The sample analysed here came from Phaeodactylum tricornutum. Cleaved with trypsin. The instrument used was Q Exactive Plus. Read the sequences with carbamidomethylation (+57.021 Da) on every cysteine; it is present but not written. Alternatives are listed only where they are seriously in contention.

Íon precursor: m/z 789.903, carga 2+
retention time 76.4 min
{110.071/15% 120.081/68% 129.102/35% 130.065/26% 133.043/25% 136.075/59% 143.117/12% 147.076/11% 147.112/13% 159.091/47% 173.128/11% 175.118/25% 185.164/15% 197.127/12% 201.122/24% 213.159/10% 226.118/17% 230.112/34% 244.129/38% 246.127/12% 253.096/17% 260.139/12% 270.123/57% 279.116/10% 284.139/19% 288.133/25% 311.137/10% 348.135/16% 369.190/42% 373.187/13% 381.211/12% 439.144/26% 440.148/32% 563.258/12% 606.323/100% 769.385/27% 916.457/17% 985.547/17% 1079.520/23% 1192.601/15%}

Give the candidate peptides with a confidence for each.
- WTVLYFYPGAFSK	almost certain, 99%

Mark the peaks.
120.081: immonium F, 129.102: y1-H2O, 136.075: immonium Y, 147.112: y1, 159.091: immonium W, 173.128: int TV-CO, 185.164: int VL-CO, 201.122: int TV, 213.159: int VL, 226.118: int PGA, 260.139: a2, 270.123: b2-H2O, 288.133: b2, 311.137: int YF, 369.190: b3-H2O, 373.187: int PGAF, 381.211: y3, 606.323: y6, 769.385: y7, 916.457: y8, 1079.520: y9, 1192.601: y10